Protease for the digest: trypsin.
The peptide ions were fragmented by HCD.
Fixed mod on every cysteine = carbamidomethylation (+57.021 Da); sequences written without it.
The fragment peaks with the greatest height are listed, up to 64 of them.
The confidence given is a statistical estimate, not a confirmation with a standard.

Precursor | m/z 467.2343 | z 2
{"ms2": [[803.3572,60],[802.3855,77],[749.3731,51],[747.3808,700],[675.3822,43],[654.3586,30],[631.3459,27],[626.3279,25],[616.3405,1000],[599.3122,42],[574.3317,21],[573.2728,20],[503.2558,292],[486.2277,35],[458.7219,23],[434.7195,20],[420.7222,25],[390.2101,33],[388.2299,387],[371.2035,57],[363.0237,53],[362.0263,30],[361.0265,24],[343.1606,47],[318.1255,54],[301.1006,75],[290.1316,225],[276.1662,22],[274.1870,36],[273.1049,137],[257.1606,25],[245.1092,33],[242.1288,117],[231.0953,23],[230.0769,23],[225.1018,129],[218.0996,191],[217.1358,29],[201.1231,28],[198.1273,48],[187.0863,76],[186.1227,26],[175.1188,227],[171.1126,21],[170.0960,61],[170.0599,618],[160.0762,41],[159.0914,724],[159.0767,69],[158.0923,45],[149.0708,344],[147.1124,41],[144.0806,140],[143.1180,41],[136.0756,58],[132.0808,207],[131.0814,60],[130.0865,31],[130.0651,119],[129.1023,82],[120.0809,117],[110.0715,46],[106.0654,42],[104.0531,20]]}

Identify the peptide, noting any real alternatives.
1. WMLDNVR, 0.99

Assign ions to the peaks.
616.34: y5
159.09: imm(W)
747.38: y6
388.23: y3
503.26: y4
175.12: y1
290.13: a2
371.20: y3-NH3
318.13: b2
343.16: int LDN
158.09: y1-NH3
599.31: y5-NH3
274.19: y2
486.23: y4-NH3
257.16: y2-NH3
230.08: int DN
458.72: p-NH3 2+
104.05: imm(M)

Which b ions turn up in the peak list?
b2.

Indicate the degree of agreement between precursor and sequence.
Theoretical m/z = 467.2342, thus error = +0.2 ppm.

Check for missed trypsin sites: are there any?
No, none.